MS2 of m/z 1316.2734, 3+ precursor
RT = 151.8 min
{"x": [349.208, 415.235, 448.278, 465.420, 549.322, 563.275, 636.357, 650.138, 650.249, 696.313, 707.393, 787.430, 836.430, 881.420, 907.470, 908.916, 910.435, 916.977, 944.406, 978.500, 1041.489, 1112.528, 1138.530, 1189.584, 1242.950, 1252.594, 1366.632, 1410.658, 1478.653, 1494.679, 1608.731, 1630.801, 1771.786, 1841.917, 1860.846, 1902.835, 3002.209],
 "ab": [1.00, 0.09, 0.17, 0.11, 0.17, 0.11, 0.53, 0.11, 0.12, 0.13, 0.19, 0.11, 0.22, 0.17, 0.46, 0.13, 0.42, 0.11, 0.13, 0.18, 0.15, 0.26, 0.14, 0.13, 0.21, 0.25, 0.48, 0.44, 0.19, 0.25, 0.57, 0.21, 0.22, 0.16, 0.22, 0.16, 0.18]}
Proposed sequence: GHVTWDTLMAANLGYMVALMYNQNNC(+57.02)AAEASTVTTK
Confidence: firm
Mods: carbamidomethylation on C26
Calculated mass: 3945.8158 Da
Mass error: -4.4 ppm
Explained intensity: 79%
Cleavages seen: 22 of 35
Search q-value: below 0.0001
Interpreted peaks:
| m/z | ion |
|---|---|
| 349.208 | y(3) |
| 415.235 | internal MVAL |
| 448.278 | y(4) |
| 549.322 | y(5) |
| 563.275 | b(5)-H2O |
| 636.357 | y(6) |
| 696.313 | b(6) |
| 707.393 | y(7) |
| 836.430 | y(8) |
| 881.420 | b(16)^2+ |
| 907.470 | y(9) |
| 910.435 | b(8) |
| 978.500 | y(10) |
| 1041.489 | b(9) |
| 1112.528 | b(10) |
| 1138.530 | y(11) |
| 1252.594 | y(12) |
| 1366.632 | y(13) |
| 1410.658 | b(13) |
| 1494.679 | y(14) |
| 1608.731 | y(15) |
| 1771.786 | y(16) |
| 1860.846 | b(17) |
| 1902.835 | y(17) |

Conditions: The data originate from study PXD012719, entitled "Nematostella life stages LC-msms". In terms of species, the sample is from Nematostella vectensis. The sample was digested using trypsin. Fragment spectra were generated by HCD and measured on Q Exactive.